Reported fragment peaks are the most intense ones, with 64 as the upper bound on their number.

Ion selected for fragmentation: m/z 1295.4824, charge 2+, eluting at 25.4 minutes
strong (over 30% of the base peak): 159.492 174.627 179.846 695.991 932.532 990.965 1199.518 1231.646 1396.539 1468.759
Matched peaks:
y13: 1396.539
Peptide matches: {"WKC(+57.02)DGEEEC(+57.02)PDGSDESEATC(+57.02)TK": "possible"}
Precursor neutral mass: 2588.950 Da

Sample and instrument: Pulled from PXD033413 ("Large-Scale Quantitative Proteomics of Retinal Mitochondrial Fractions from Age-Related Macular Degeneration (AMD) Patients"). This sample is of Homo sapiens origin. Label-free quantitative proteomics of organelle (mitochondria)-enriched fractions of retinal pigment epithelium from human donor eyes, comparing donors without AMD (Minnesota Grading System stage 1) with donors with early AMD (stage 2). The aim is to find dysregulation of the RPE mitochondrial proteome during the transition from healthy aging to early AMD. The protease used was trypsin. Mass spectrometer used: Orbitrap Fusion Lumos.